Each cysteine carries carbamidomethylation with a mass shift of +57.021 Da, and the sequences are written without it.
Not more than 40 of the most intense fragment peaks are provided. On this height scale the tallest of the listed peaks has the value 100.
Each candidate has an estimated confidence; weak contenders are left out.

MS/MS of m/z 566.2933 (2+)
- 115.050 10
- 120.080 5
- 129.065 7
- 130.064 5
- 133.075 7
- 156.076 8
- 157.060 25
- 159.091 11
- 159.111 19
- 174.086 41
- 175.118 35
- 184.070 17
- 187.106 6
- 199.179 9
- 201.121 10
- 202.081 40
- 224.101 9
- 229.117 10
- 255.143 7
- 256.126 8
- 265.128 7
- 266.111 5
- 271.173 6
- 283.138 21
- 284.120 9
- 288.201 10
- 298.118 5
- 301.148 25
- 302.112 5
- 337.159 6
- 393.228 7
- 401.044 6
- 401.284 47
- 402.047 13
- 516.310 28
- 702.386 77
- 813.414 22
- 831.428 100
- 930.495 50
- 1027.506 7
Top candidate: NSVEWDLLR
Certainty: 99%
Not ruled out: none
Calculated monoisotopic mass: 1130.5720 Da
Precursor error: +0.0 ppm
Matched intensity: 79%
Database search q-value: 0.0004
Precursor neutral mass: 1130.572 Da
Matched peaks: {"159.091": "Imm-W", "159.111": "internal-SV-CO", "174.086": "a2", "175.118": "y1", "184.070": "b2-H2O", "187.106": "internal-SV", "201.121": "internal-VE-CO", "202.081": "b2", "229.117": "internal-VE", "271.173": "y2-NH3", "283.138": "b3-H2O", "284.120": "b3-NH3", "288.201": "y2", "301.148": "b3", "302.112": "internal-WD", "401.284": "y3", "516.310": "y4", "702.386": "y5", "813.414": "y6-H2O", "831.428": "y6", "930.495": "y7"}

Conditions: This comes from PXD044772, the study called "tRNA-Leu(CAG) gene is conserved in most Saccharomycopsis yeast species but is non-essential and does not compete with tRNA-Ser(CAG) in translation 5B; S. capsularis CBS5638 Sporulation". Derived from Saccharomycopsis capsularis. Proteins were cut into peptides with trypsin. Tandem mass spectra were obtained on Q Exactive. Multiply charged fragments may be listed at their singly charged m/z, since the data were charge-deconvoluted.